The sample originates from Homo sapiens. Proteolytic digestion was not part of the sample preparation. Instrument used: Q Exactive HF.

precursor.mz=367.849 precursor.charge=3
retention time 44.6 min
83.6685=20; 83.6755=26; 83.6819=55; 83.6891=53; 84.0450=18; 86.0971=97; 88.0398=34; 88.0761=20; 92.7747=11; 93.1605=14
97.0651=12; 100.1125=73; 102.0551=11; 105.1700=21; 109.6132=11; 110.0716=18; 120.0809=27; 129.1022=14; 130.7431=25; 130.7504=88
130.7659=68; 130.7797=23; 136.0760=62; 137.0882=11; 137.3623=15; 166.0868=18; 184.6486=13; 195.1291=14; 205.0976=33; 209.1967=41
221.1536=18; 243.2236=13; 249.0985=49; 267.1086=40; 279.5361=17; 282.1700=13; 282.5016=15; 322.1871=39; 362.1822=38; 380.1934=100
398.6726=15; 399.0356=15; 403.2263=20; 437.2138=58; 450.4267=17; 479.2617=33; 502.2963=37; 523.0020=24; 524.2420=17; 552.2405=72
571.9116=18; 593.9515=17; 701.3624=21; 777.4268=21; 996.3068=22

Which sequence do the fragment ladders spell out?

Converting the precursor at m/z 367.849 (3+) to neutral mass gives 1100.525 Da.

y series (read from the C-terminus; start 19.018, water plus a proton):
y1 166.0868: +147.0690 = F
y2 322.1871: +156.1003 = R
y3 437.2138: +115.0267 = D
y4 552.2405: +115.0267 = D
Last y -> MH+ (whole peptide): 549.29 = a stretch of undetermined residues

Reading from the N-terminal end, the b series starts at a proton (1.007):
b2 267.1086: +266.1013 = maybe E + H; order not shown
b3 380.1934: +113.0848 = L/I
b4 479.2617: +99.0683 = V

Between the cleavages of b 479.2617 and y 552.2405, by the precursor mass: 71.04 = A

That gives [266.1013]LVADDRF; these steps do not settle the rest. Each L may be isoleucine.

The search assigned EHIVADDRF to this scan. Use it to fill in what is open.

The gap of 266.1013 is EH, calculated 266.102.
Peptide mass: 1100.525 Da (calculated).

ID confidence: 99%
Fragment ions:
ion	m/z
E-H2O immonium	84.05
L/I immonium	86.10
D immonium	88.04
a1	102.06
H immonium	110.07
F immonium	120.08
y1	166.09
b2-H2O	249.10
b2	267.11
y2	322.19
b3-H2O	362.18
b3	380.19
y3	437.21
b4	479.26
y4	552.24